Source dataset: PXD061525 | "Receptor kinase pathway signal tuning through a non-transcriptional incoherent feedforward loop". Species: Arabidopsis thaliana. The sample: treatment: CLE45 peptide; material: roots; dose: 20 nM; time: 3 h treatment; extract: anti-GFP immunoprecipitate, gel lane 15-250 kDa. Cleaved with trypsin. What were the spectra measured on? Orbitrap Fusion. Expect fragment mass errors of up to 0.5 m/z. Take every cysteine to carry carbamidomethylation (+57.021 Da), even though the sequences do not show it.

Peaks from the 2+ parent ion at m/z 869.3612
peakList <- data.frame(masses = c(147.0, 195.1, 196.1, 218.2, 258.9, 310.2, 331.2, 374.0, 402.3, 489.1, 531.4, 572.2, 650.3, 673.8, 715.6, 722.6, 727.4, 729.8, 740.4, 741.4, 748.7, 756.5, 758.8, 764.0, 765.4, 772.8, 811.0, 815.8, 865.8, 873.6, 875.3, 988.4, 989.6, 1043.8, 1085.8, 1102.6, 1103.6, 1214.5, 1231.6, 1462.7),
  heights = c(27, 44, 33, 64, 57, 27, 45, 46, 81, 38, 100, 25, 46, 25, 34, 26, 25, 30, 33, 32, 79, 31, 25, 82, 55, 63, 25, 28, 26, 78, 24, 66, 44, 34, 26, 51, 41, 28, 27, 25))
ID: EM[Oxidation]DDENDDQVEALAK (prob. 0.99)
Precursor mass error: +1.8 ppm | Share of listed intensity explained: 44%
Peak annotations:
y1	147.0
y2	218.2
y3	331.2
y4	402.3
y5	531.4
y8	873.6
y9	988.4
y10	1102.6
y11	1231.6
y12^2	673.8
y11-NH3	1214.5
y13-H2O^2	722.6
b4-H2O	489.1
y9 iso1	989.6
y10 iso1	1103.6